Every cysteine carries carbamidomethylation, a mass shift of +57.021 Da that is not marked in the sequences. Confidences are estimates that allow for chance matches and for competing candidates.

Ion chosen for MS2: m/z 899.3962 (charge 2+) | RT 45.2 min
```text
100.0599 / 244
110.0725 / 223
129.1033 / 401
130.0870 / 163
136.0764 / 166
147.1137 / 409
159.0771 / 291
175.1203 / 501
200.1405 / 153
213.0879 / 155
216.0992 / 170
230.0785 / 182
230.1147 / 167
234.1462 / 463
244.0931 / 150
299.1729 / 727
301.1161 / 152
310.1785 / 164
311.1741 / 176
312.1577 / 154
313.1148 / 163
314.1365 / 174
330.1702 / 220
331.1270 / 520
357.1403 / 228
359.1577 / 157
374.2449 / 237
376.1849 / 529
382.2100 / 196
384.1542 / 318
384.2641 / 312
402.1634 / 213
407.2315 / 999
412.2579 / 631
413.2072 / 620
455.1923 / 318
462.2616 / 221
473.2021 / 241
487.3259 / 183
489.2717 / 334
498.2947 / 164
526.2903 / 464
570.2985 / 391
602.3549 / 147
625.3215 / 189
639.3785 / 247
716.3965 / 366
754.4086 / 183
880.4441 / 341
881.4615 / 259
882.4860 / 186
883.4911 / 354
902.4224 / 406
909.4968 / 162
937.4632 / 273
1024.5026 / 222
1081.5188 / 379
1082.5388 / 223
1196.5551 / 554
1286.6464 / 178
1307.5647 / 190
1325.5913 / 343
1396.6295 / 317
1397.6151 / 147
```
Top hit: TGGDAAEN[+0.9840]GSGPGTYDISK - 99%
Calculated mass: 1796.7701 Da; Backbone bonds with an ion: 14 of 18; Neutral mass: 1796.778 Da; Stretches of unproven order: T1-G2, P12-T14, D16-I17
Annotation:
```text
100.0599 / 244 ?
110.0725 / 223 ?
129.1033 / 401 y1-H2O
130.0870 / 163 y1-NH3
136.0764 / 166 Y immonium
147.1137 / 409 y1
159.0771 / 291 b2
175.1203 / 501 ?
200.1405 / 153 ?
213.0879 / 155 ?
216.0992 / 170 b3
230.0785 / 182 int(GGD)
230.1147 / 167 ?
234.1462 / 463 y2
244.0931 / 150 int(GDA)
299.1729 / 727 ?
301.1161 / 152 int(GGDA)
310.1785 / 164 ?
311.1741 / 176 ?
312.1577 / 154 ?
313.1148 / 163 b4-H2O
314.1365 / 174 ?
330.1702 / 220 ?
331.1270 / 520 b4
357.1403 / 228 ?
359.1577 / 157 ?
374.2449 / 237 ?
376.1849 / 529 ?
382.2100 / 196 ?
384.1542 / 318 b5-H2O
384.2641 / 312 ?
402.1634 / 213 b5
407.2315 / 999 ?
412.2579 / 631 ?
413.2072 / 620 ?
455.1923 / 318 b6-H2O
462.2616 / 221 y4
473.2021 / 241 b6
487.3259 / 183 ?
489.2717 / 334 ?
498.2947 / 164 ?
526.2903 / 464 ?
570.2985 / 391 ?
602.3549 / 147 ?
625.3215 / 189 y5
639.3785 / 247 ?
716.3965 / 366 ?
754.4086 / 183 ?
880.4441 / 341 y8
881.4615 / 259 ?
882.4860 / 186 ?
883.4911 / 354 ?
902.4224 / 406 ?
909.4968 / 162 ?
937.4632 / 273 y9
1024.5026 / 222 y10
1081.5188 / 379 y11
1082.5388 / 223 ?
1196.5551 / 554 y12
1286.6464 / 178 ?
1307.5647 / 190 ?
1325.5913 / 343 y13
1396.6295 / 317 y14
1397.6151 / 147 ?
```

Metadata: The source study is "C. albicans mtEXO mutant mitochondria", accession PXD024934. Sample source (organism): Candida albicans. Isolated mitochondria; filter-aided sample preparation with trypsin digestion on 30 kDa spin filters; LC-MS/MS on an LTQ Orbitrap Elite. Experimental condition: material: isolated mitochondria; extract: FASP trypsin digest. The protease used was trypsin. Fragmentation was carried out by HCD, with LTQ Orbitrap Elite as the instrument.